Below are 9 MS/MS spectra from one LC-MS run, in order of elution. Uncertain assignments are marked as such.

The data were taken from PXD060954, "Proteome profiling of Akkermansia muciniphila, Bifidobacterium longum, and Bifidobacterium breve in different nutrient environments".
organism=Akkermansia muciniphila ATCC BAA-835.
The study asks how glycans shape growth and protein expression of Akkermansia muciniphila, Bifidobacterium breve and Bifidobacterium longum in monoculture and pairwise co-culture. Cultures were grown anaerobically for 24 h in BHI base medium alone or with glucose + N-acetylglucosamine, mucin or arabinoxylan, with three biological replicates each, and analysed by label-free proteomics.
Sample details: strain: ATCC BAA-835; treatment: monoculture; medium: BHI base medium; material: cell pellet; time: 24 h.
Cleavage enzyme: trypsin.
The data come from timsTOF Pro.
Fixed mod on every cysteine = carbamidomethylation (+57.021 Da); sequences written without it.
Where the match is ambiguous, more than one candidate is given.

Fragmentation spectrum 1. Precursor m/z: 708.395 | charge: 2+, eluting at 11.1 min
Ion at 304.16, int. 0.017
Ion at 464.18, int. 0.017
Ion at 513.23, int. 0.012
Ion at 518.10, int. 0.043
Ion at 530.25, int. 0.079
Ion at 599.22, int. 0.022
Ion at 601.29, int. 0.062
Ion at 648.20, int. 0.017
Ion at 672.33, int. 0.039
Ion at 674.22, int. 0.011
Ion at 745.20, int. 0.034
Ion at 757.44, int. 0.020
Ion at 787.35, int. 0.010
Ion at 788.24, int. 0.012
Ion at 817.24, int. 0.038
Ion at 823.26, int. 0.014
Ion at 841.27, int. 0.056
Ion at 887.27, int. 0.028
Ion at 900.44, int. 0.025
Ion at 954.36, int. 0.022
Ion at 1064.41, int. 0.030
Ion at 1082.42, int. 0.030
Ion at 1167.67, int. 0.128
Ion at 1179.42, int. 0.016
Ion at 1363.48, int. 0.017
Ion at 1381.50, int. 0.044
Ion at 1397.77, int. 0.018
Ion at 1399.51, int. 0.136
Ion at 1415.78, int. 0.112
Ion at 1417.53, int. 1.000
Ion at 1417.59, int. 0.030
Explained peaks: {"757.44": "y7+", "1167.67": "y11+", "1415.78": "precursor+"}
First choice: FTPQGKPVVTDVK [60%]

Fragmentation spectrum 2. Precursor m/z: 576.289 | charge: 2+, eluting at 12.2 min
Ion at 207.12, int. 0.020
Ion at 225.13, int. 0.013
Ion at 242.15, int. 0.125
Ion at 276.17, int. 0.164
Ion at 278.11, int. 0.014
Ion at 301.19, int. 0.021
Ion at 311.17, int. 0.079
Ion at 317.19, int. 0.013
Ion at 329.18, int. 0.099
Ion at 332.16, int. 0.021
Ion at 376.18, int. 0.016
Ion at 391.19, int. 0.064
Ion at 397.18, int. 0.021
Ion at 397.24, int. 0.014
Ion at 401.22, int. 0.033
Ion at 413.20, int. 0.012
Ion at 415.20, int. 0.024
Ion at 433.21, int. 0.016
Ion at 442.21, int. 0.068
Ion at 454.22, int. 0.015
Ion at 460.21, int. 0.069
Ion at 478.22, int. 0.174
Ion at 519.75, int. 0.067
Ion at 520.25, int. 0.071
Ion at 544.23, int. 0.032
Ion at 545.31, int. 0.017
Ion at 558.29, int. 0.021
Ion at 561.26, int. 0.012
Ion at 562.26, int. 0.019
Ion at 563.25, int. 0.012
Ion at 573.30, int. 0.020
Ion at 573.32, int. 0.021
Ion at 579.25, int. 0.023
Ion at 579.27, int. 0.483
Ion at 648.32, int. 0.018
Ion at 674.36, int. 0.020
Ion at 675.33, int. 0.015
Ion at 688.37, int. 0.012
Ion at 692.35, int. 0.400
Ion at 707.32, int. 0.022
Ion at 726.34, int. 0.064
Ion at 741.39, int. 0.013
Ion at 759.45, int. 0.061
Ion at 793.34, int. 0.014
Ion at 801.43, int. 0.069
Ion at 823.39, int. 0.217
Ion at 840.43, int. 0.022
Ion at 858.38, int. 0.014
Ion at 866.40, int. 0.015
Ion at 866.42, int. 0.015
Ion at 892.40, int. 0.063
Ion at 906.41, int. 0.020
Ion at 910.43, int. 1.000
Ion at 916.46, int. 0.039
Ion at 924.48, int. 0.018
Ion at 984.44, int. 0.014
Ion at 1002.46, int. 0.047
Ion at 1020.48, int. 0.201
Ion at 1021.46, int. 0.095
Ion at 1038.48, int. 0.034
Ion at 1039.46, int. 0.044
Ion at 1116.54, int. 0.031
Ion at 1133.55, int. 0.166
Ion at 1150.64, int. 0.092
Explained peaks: {"276.17": "y2+", "391.19": "y3+", "478.22": "y4+", "579.27": "y5+", "692.35": "y6+", "823.39": "y7+", "910.43": "y8+", "1038.48": "y9+", "519.75": "y9++", "242.15": "b2+", "329.18": "b3+", "573.30": "b5+", "674.36": "b6+", "460.21": "y4-H2O+", "561.26": "y5-H2O+", "675.33": "y6-NH3+", "892.40": "y8-H2O+", "1020.48": "y9-H2O+", "1021.46": "y9-NH3+", "225.13": "b2-NH3+", "311.17": "b3-H2O+", "442.21": "b4-H2O+", "301.19": "a3+", "545.31": "a5+", "433.21": "SMLT internal", "520.25": "y9++ isotope"}
First choice: IQSMLTSDTR [99%]

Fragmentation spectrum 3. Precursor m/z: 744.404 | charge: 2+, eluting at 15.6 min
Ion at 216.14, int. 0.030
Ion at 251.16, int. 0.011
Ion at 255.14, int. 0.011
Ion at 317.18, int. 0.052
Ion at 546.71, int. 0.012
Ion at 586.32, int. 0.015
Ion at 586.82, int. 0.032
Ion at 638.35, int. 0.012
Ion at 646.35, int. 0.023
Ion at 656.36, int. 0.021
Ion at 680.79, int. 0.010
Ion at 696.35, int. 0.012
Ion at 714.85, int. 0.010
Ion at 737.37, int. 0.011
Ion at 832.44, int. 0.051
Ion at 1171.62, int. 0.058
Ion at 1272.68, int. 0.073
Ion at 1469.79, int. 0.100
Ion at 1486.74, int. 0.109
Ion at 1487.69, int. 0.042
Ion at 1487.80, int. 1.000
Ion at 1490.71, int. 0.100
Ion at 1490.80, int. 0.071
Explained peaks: {"646.35": "y6+", "832.44": "y8+", "1171.62": "y11+", "586.32": "y11++", "1272.68": "y12+", "216.14": "b2+", "317.18": "b3+", "656.36": "b6+", "638.35": "b6-H2O+", "1487.80": "precursor+"}
First choice: SKTPEISVAELASR [90%]

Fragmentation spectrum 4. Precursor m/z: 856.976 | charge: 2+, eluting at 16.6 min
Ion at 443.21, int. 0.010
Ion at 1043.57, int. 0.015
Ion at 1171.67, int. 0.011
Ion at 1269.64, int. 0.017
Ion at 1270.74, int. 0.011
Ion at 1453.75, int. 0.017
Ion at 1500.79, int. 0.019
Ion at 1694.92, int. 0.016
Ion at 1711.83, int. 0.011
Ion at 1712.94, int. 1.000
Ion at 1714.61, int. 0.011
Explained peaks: {"1043.57": "y10+", "1171.67": "y11+", "1270.74": "y12+", "1500.79": "y14+", "443.21": "b4+", "1269.64": "b12+", "1453.75": "b14+", "1712.94": "precursor+"}
First choice: VLDDVKDNAAVEIAIK [90%]

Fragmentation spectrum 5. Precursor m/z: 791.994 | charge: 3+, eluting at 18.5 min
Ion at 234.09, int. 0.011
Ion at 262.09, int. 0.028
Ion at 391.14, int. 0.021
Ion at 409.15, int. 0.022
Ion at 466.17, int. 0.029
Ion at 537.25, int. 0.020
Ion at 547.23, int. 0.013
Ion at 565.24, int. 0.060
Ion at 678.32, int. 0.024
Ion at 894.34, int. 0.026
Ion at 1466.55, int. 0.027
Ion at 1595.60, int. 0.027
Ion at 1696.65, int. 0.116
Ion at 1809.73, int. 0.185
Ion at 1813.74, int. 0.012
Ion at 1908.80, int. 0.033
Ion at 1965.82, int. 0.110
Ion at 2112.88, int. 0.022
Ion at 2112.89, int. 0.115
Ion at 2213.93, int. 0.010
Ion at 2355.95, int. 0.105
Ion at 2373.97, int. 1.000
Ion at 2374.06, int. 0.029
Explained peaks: {"894.34": "y8+", "1466.55": "y12+", "1595.60": "y13+", "1696.65": "y14+", "1809.73": "y15+", "1908.80": "y16+", "1965.82": "y17+", "2112.89": "y18+", "2213.93": "y19+", "262.09": "b2+", "409.15": "b3+", "466.17": "b4+", "565.24": "b5+", "678.32": "b6+", "391.14": "b3-H2O+", "547.23": "b5-H2O+", "234.09": "a2+", "537.25": "a5+", "2373.97": "precursor+"}
First choice: CTFGVLTEFCQHPGSCECGK [90%]

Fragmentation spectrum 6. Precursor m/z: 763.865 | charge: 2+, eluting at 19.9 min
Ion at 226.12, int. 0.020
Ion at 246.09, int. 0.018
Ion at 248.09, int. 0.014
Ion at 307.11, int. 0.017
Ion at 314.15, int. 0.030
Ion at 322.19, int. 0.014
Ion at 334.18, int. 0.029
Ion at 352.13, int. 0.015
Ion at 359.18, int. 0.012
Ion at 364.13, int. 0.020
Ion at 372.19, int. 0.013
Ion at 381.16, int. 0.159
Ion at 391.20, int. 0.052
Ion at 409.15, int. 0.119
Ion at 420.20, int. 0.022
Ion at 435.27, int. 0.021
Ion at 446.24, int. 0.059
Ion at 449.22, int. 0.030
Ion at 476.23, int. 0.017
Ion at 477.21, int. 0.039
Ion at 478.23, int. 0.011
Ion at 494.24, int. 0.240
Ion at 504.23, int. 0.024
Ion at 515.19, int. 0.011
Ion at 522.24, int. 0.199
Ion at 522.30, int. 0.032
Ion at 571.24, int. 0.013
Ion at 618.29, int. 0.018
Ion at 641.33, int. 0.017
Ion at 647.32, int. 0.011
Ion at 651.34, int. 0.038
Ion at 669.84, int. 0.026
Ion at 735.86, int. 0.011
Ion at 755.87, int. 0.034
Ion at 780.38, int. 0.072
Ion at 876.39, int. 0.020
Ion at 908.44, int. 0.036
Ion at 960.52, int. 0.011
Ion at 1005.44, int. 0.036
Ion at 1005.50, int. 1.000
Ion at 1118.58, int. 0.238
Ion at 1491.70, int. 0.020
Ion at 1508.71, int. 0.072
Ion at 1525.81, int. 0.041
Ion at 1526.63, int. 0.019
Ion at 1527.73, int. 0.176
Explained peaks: {"322.19": "y2+", "435.27": "y3+", "522.30": "y4+", "651.34": "y5+", "780.38": "y6+", "908.44": "y7+", "1005.50": "y8+", "1118.58": "y9+", "641.33": "y10++", "669.84": "y11++", "246.09": "b3+", "409.15": "b4+", "522.24": "b5+", "876.39": "b8+", "1005.44": "b9+", "494.24": "y8-H2O++", "504.23": "b5-H2O+", "381.16": "a4+", "352.13": "MGY internal", "571.24": "PQEES internal"}
First choice: GMGYLPQEESIFR [99%]

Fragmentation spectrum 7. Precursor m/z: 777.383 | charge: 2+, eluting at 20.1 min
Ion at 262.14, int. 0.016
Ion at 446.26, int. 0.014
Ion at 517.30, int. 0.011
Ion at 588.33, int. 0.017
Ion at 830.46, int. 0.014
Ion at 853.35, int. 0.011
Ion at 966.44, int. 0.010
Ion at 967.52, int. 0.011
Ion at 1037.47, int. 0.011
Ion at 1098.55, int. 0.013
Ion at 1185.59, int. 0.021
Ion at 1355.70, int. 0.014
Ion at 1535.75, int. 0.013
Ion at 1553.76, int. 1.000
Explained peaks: {"262.14": "y2+", "446.26": "y4+", "517.30": "y5+", "588.33": "y6+", "830.46": "y8+", "967.52": "y9+", "1098.55": "y10+", "1185.59": "y11+", "1355.70": "y13+", "853.35": "b8+", "966.44": "b9+", "1037.47": "b10+", "1553.76": "precursor+"}
First choice: [Gln->pyro-Glu]-QSVASMHEIAAALDK [90%]

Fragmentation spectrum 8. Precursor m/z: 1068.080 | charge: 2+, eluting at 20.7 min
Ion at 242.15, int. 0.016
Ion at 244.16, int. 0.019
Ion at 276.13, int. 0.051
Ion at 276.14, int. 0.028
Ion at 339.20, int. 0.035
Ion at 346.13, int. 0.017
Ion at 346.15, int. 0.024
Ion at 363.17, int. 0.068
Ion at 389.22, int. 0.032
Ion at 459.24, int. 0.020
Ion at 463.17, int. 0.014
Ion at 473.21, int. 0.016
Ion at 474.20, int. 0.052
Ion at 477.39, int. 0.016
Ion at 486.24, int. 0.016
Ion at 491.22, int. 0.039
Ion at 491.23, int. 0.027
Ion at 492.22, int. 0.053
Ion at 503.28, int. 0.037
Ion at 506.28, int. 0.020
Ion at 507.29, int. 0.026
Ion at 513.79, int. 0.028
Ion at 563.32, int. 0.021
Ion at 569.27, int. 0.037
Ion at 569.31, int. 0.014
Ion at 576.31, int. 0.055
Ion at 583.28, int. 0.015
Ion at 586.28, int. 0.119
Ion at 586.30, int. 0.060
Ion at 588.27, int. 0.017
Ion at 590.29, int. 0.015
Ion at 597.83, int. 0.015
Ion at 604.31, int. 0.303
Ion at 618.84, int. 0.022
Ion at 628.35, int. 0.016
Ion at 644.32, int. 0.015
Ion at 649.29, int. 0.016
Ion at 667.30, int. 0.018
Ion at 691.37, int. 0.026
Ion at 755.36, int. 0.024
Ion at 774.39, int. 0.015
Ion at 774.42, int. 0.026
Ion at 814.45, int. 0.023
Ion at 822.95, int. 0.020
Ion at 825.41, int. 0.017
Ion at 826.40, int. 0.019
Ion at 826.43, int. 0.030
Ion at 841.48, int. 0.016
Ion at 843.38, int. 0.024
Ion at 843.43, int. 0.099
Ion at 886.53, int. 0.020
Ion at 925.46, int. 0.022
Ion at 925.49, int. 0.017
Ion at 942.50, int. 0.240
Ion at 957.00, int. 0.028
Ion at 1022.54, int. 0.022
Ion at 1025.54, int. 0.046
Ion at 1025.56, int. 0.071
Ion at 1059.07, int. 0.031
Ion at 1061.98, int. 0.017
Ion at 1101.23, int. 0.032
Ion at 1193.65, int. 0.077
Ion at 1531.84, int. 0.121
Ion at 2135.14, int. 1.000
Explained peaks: {"244.16": "y2+", "503.28": "y5+", "1025.56": "y11+", "1193.65": "y13+", "1531.84": "y17+", "363.17": "b3+", "491.23": "b4+", "604.31": "b5+", "843.43": "b8+", "942.50": "b9+", "814.45": "y18-NH3++", "346.13": "b3-NH3+", "473.21": "b4-H2O+", "474.20": "b4-NH3+", "586.30": "b5-H2O+", "755.36": "b7-NH3+", "826.40": "b8-NH3+", "925.49": "b9-NH3+", "1022.54": "b10-NH3+", "576.31": "a5+", "1059.07": "precursor-H2O++", "2135.14": "precursor+", "339.20": "QLP internal", "507.29": "PAAVPA internal"}
First choice: QSFQLPAAVPAPGPSALTASPK [90%]

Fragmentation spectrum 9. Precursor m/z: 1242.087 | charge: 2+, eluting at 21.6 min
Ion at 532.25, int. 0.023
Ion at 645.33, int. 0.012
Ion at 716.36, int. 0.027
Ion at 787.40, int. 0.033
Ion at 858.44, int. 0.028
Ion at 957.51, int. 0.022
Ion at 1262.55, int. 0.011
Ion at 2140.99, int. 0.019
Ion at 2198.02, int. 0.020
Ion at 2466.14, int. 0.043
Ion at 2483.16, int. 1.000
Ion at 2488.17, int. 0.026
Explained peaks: {"532.25": "y4+", "645.33": "y5+", "716.36": "y6+", "787.40": "y7+", "858.44": "y8+", "957.51": "y9+", "2140.99": "y20+", "2198.02": "y21+", "1262.55": "b13+", "2483.16": "precursor+"}
First choice: GIDGPMSGYNGNVYTVAAALENNR [90%]